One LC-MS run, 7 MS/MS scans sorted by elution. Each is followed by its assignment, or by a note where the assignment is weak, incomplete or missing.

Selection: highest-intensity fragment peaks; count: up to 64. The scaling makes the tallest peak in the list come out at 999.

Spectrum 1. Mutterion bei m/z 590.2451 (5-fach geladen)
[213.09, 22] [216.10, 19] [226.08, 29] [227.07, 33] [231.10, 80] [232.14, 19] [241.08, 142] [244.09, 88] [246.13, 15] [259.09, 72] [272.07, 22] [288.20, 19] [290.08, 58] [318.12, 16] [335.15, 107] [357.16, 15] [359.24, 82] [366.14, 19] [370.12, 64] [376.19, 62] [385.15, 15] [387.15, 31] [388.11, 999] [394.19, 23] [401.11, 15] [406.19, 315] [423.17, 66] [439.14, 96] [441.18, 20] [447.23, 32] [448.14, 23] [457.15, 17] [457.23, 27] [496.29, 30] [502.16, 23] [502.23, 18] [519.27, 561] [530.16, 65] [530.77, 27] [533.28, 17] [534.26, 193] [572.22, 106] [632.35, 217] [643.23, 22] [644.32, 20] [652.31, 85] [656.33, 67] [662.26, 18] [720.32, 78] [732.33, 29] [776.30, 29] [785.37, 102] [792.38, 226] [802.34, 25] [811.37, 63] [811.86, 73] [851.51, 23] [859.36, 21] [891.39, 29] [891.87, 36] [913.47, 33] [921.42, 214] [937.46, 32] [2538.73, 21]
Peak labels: y2 = 288.20, y3 = 359.24, y4 = 496.29, y5 = 656.33, y6 = 785.37, y7 = 913.47, y7 2+ = 457.23, y8 2+ = 530.77, y10 2+ = 652.31, y11 2+ = 732.33, y13 2+ = 811.37, y14 2+ = 891.39, b2 = 244.09, b6 = 776.30, y13-H2O 2+ = 802.34, b2-H2O = 226.08, b2-NH3 = 227.07, a2 = 216.10, y13 2+ 13C = 811.86
Suggested sequence: DQEC(+57.02)DKFNQC(+57.02)GTC(+57.02)NEFKEC(+57.02)HAIR as its M+1 isotope
Conf.: 65%
Close rivals: DQEC(+57.02)DKFN(+0.98)QC(+57.02)GTC(+57.02)NEFKEC(+57.02)HAIR 15%; DQEC(+57.02)DKFNQ(+0.98)C(+57.02)GTC(+57.02)NEFKEC(+57.02)HAIR 10%
Probable second peptide in the scan: EEEC(+57.02)ILAC(+57.02)R, 2+, precursor 590.26. Ions: b2 = 259.09, y2 = 335.15, y3 = 406.19, y4 = 519.27, y5 = 632.35, y6 = 792.38, y7 = 921.42

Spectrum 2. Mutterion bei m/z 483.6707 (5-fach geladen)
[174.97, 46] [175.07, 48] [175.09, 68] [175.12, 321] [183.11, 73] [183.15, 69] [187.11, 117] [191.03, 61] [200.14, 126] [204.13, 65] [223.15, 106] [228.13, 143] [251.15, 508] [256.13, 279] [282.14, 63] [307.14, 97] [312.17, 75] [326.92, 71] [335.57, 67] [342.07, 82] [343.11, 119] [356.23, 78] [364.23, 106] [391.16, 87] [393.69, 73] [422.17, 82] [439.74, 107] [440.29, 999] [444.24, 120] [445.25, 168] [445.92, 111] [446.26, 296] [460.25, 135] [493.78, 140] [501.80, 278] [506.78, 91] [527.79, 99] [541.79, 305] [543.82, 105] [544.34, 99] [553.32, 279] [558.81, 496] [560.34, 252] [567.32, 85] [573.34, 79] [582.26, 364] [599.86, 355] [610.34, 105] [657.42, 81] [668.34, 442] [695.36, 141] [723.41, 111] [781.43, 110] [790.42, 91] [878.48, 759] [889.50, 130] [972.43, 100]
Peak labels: y1 = 175.12, y2 = 312.17, y4 = 553.32, y5 = 668.34, y6 = 781.43, y7 = 878.48, y7 2+ = 439.74, b2 = 228.13, b4 = 440.29, b8 2+ = 446.26, b11 2+ = 558.81, a2 = 200.14, internal LH-CO = 223.15, internal LH = 251.15
Suggested sequence: NLVLHSARPGAPPPQPLDLQHR as its M+1 isotope
Conf.: 90%
Molecular formula: C107H173N35O29; Residues the ladder does not order: N1-L2, V3-L4, H5-R8, P9-A11, P12-Q15, L19-Q20

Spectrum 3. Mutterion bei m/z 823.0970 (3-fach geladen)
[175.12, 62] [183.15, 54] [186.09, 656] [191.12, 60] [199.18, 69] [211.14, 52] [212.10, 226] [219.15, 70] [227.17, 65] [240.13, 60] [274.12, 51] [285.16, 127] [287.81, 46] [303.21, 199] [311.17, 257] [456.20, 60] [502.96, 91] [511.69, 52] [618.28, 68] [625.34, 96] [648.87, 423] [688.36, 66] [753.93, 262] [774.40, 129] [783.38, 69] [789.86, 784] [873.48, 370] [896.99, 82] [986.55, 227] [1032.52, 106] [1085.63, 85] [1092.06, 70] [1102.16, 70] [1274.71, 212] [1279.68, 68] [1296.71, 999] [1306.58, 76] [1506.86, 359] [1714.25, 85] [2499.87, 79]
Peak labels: y2 = 303.21, y6 = 774.40, y7 = 873.48, y8 = 986.55, y9 = 1085.63, y11 = 1296.71, y11 2+ = 648.87, y13 = 1506.86, y13 2+ = 753.93, b2 = 186.09, b3 = 285.16, y11-NH3 = 1279.68, internal PL-CO = 183.15, internal PL = 211.14, internal NP = 212.10, internal PNV = 311.17
Suggested sequence: GQVFDQNGNPLPNVIVEVQDRK as its M+1 isotope
Conf.: 75%
Close rivals: GQVFDQN(+0.98)GNPLPNVIVEVQDRK 10%

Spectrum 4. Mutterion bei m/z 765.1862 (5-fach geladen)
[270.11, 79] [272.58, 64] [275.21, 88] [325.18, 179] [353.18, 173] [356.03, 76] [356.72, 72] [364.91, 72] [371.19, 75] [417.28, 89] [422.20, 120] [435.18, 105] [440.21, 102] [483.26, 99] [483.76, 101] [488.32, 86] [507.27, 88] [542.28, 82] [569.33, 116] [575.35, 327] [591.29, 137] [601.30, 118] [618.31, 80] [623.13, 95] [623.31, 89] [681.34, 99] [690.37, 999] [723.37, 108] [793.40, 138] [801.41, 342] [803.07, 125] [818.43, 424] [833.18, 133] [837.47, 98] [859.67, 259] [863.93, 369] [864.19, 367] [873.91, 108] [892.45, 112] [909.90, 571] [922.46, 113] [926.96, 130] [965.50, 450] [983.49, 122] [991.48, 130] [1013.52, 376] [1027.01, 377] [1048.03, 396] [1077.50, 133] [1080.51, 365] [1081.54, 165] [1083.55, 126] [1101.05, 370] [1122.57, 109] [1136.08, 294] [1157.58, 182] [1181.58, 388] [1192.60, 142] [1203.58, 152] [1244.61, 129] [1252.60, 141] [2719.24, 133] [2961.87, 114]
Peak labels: y2 = 275.21, y4 = 417.28, y5 = 488.32, y6 = 575.35, y7 = 690.37, y8 = 818.43, y9 = 965.50, y9 2+ = 483.26, y10 = 1080.51, y11 = 1181.58, y11 2+ = 591.29, y12 = 1252.60, b3 = 371.19, y8-NH3 = 801.41, b3-H2O = 353.18, b4-H2O = 440.21, b21-NH3 2+ = 1203.58, internal SEAF = 435.18, y9 2+ 13C = 483.76
Suggested sequence: EQLSLLDRFTEDAKRLYGSEAFATDFQDSAAAKK
Conf.: 90%
Molecular formula: C168H261N45O57; Residues the ladder does not order: E1-L3, S4-F22

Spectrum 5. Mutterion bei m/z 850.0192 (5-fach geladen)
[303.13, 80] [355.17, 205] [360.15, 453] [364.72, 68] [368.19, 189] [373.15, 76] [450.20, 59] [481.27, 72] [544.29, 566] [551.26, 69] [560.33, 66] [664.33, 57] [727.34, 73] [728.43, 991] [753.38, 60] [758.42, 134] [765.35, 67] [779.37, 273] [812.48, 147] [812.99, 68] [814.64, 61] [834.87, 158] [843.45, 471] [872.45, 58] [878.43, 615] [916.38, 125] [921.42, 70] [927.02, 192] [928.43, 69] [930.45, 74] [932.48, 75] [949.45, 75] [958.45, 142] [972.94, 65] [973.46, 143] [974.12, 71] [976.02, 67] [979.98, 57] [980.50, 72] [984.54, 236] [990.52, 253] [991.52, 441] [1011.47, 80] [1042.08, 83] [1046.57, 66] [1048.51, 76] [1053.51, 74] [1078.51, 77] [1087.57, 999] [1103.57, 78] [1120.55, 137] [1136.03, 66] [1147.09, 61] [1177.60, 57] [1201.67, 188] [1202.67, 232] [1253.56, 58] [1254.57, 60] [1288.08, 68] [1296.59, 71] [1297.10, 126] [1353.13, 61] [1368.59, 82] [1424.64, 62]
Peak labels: y7 = 728.43, y7 2+ = 364.72, y8 = 843.45, y9 = 990.52, y10 = 1087.57, y10 2+ = 544.29, b4 = 303.13, b5 = 450.20, b10 = 1253.56, b11 = 1368.59, b14 2+ = 834.87, b16 2+ = 972.94, b21 2+ = 1296.59, b22 2+ = 1353.13, b24 3+ = 958.45, b26 3+ = 1053.51, b21-NH3 2+ = 1288.08, internal PAW = 355.17, internal PFD = 360.15, internal PAAQ = 368.19, internal PAAQI = 481.27, y9 13C = 991.52, b10 13C = 1254.57, b21 2+ 13C = 1297.10
Suggested sequence: SSGAFWKYYYDGKDYIEFNKEIPAWVPFDPAAQITK as its M+1 isotope
Conf.: 90%
Molecular formula: C204H282N44O56; Residues the ladder does not order: S1-A4, W6-Y10, G12-D14, Y15-I16, E17-E21, P23-A24, W25-V26, P30-K36

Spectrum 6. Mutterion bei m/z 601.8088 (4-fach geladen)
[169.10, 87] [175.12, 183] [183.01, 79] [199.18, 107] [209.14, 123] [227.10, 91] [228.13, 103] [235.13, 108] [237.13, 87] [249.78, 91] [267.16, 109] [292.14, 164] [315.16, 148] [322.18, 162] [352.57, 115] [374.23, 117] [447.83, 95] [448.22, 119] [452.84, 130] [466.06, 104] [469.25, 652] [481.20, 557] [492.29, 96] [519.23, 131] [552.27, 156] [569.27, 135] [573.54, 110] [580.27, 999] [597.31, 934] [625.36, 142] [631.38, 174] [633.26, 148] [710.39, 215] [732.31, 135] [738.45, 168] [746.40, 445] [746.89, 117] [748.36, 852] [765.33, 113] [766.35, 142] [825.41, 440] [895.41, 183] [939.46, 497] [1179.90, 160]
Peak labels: y1 = 175.12, y2 = 322.18, y3 = 469.25, y3 2+ = 235.13, y4 = 597.31, y5 = 710.39, y6 = 825.41, y7 = 939.46, b2 = 237.13, b4 = 481.20, b5 = 580.27, b7 = 748.36, b8 = 895.41, b8 2+ = 448.22, a2 = 209.14, a5 = 552.27, internal PA = 169.10, internal LN = 228.13, internal SLN = 315.16
Suggested sequence: HVEDVPAFQALGSLNDLQFFR as its M+1 isotope
Conf.: 90%
Molecular formula: C110H163N29O32; Residues the ladder does not order: H1-V2, E3-D4, P6-A7, Q9-L14

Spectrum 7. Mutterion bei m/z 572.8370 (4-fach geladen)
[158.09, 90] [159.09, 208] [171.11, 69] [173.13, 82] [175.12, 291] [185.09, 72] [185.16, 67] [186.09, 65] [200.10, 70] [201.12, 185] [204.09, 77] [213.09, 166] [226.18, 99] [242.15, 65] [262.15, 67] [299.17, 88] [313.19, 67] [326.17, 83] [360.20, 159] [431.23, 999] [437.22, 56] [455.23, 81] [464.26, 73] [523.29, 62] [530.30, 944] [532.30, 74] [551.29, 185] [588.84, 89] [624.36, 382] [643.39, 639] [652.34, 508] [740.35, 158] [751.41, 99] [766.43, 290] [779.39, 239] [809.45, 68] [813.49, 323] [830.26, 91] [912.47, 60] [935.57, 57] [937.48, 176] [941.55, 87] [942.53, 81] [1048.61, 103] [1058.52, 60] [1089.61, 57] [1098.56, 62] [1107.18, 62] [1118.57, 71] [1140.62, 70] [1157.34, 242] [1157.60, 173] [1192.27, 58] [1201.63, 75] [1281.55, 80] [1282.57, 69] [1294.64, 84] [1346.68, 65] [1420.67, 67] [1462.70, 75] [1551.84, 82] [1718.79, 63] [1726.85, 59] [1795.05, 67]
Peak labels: y1 = 175.12, y3 = 360.20, y4 = 431.23, y5 = 530.30, y6 = 643.39, y8 = 813.49, y9 = 941.55, b4 = 437.22, b10 = 1048.61, b11 2+ = 588.84, b12 2+ = 624.36, b15 2+ = 766.43, y1-NH3 = 158.09, a2 = 201.12, internal AV = 171.11, internal QG = 186.09, internal QA = 200.10, internal LQ = 242.15, internal QAV = 299.17, internal ALQ = 313.19
Suggested sequence: LDAHKVLSALQAVQGLLVAQGR as its M+1 isotope
Conf.: 90%
Molecular formula: C101H175N31O29; Residues the ladder does not order: L1-H4, K5-L10, Q20-G21

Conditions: The sample originates from Homo sapiens. Sample details: material: urine; method: MStern blot, Q Exactive, 75 min gradient, DDA. Proteolysis: trypsin. Which fragmentation method? HCD.